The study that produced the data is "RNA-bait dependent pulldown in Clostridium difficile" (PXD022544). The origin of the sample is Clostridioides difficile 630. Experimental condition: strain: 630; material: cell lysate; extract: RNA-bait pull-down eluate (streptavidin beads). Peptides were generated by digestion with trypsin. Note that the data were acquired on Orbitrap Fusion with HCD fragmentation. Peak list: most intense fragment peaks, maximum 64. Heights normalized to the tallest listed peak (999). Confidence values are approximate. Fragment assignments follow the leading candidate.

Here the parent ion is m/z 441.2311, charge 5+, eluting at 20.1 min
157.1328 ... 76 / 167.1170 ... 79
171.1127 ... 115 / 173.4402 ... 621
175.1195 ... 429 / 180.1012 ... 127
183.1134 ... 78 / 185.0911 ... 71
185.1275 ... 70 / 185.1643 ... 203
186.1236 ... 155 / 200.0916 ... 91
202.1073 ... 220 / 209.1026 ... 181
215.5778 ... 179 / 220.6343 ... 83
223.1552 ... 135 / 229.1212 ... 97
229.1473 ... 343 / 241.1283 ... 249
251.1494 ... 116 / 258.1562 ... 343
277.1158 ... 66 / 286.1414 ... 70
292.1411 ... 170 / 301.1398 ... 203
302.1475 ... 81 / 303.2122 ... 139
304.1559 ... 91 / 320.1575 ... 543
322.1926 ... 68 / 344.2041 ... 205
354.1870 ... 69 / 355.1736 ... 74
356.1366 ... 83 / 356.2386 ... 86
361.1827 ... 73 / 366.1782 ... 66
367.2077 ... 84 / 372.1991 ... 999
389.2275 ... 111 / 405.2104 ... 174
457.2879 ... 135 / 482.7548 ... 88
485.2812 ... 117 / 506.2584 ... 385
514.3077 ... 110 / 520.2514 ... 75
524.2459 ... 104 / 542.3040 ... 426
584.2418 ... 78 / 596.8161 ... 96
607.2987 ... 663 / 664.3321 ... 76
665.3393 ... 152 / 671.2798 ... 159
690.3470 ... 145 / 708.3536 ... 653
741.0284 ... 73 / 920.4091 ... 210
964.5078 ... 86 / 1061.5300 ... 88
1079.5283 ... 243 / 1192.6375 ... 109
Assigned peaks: y1 +R 175.12; y2 +E 304.16; y3 +T 405.21; y4 +T 506.26; y5 +T 607.30; y6 +T 708.35; y9 +AGK 964.51; y9(2+) 482.75; y10 +D 1079.53; y11 +I 1192.64; y11(2+) 596.82; y12(2+) +H 665.34; b2 +TR 258.16; b3 +N 372.20; b4 +I 485.28; b5 +G 542.30; y6-H2O 690.35; y10-H2O 1061.53; b2-NH3 241.13; b3-H2O 354.19; b3-NH3 355.17; a3 344.20; a4 457.29; a5 514.31; int(IG) 171.11; int(GK) 186.12; int(AH) 209.10; int(HI-CO) 223.16; int(HI) 251.15; int(M[+15.9949]AH) 356.14; int(HID) 366.18
Putative IDs:
1) TRNIGIM[+15.9949]AHIDAGKTTTTER [near certain, 99%]
Error: -1.4 ppm
Matched intensity: 59%
Species: Clostridioides difficile
Residues the ladder does not order: T1-R2, I6-A8, A12-K14